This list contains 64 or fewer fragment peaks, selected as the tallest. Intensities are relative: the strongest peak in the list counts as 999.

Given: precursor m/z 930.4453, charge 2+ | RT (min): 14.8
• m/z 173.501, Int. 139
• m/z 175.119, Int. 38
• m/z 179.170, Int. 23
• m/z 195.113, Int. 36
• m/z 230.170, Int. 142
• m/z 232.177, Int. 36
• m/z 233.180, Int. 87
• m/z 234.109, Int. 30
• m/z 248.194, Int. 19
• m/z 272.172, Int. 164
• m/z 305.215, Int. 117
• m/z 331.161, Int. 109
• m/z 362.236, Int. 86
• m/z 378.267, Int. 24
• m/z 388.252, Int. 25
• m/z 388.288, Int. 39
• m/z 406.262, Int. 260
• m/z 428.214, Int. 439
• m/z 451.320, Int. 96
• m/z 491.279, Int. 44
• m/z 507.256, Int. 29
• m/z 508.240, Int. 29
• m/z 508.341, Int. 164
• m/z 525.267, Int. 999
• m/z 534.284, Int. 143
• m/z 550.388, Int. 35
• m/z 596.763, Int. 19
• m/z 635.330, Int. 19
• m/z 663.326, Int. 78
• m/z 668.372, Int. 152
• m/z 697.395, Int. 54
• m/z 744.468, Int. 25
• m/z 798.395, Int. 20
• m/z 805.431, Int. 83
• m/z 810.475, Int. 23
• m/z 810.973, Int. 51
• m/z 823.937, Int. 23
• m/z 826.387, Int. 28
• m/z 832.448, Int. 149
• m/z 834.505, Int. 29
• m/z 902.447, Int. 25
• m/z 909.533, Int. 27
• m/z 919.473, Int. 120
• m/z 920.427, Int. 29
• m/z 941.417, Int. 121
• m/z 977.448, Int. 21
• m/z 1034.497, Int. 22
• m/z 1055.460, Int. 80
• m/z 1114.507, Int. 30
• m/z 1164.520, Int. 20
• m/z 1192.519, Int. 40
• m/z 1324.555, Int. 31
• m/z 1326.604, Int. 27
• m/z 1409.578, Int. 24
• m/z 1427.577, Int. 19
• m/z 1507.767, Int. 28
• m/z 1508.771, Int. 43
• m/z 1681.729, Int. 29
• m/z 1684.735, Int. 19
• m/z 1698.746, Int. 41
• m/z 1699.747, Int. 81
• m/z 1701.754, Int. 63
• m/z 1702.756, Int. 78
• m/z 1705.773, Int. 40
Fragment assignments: 508.341 y2, 668.372 y3, 534.284 b3, 941.417 b6, 919.473 y5, 305.215 cleaved tag, 451.320 y1, 362.236 b1, 805.431 y4, 1055.460 b7, 663.326 b4, 1192.519 b8, 826.387 b5, 1326.604 y8, 902.447 y5-NH3, 1409.578 b10, 1034.497 y6, 1164.520 a8, 798.395 a5, 596.763 b8²⁺, 635.330 a4
Leading candidate: (+304.21)-GGDEYDNHC(+57.02)GK(+304.21)
Confidence: 99%
Formula: C65[13C]14H120N18[15N]4O27S; Matched intensity: 29%; Cleavages seen: 9 of 10

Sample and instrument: The origin of the sample is Rattus norvegicus. Recorded for this sample: material: whole brain. Cleavage enzyme: trypsin. Peptides were fragmented with HCD and the spectra were recorded on Orbitrap Fusion.